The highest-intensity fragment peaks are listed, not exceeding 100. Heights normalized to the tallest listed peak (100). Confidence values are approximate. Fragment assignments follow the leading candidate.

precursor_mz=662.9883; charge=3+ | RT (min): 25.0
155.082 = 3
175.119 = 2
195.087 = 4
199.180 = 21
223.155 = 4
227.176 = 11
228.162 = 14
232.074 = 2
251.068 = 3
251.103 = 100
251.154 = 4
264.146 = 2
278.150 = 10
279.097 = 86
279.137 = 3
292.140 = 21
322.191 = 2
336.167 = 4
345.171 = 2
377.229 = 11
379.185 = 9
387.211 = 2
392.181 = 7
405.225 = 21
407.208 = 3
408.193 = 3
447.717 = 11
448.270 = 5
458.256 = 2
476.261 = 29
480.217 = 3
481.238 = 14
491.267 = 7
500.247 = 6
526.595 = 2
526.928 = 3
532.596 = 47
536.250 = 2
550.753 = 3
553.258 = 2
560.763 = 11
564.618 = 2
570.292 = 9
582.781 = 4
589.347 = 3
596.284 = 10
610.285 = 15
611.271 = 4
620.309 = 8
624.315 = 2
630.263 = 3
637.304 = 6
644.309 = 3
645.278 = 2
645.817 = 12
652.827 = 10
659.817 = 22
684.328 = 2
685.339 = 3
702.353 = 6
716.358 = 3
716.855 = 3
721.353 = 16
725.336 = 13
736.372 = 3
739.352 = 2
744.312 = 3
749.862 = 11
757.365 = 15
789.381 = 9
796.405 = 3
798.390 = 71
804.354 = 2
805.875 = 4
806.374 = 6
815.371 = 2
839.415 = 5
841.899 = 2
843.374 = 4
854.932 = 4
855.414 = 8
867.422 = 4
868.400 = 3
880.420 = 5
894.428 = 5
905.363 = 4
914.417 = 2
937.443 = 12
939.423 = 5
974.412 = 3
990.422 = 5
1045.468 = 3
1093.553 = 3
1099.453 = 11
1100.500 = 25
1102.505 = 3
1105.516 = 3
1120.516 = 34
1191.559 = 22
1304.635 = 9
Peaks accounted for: {"278.150": "y(2)", "491.267": "y(4)", "620.309": "y(5)", "757.365": "y(6)", "379.185": "y(6) 2+", "894.428": "y(7)", "447.717": "y(7) 2+", "1120.516": "y(9)", "560.763": "y(9) 2+", "1191.559": "y(10)", "596.284": "y(10) 2+", "1304.635": "y(11)", "652.827": "y(11) 2+", "721.353": "y(12) 2+", "749.862": "y(13) 2+", "798.390": "y(14) 2+", "532.596": "y(14) 3+", "854.932": "y(15) 2+", "570.292": "y(15) 3+", "279.097": "b(2)", "392.181": "b(3)", "796.405": "b(7)", "867.422": "b(8)", "684.328": "b(12) 2+", "805.875": "b(14) 2+", "855.414": "b(15) 2+", "739.352": "y(6)-H2O", "1102.505": "y(9)-H2O", "644.309": "y(11)-NH3 2+", "789.381": "y(14)-H2O 2+", "251.103": "a(2)", "155.082": "internal PG", "195.087": "internal GH", "292.140": "internal PGH", "405.225": "internal LPGH", "476.261": "internal PGHLA", "480.217": "internal HENV", "630.263": "internal PEHHE", "806.374": "b(14) 2+ isotope"}
Match: DYLPGHLAPEHHENVMK
Probability correct: 99%
PTMs: none
Molecular formula: C88H131N25O26S
Share of listed intensity explained: 65%
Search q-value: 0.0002
Precursor neutral mass: 1985.943 Da
Residues the ladder does not order: D1-Y2, P9-E10, M16-K17
Probably mixed in: IIYGGSVTGATC(+57.02)K, charge 2, m/z 663.84; its peaks: b(2) 227.176, y(3) 408.193, y(5) 536.250, y(9) 880.420, y(10) 937.443, y(11) 1100.500

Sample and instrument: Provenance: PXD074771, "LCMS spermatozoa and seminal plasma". Material from Equus caballus was analysed. The sample: material: spermatozoa (semen pellet). Protease for the digest: trypsin. MS/MS on Q Exactive HF, fragmentation by HCD.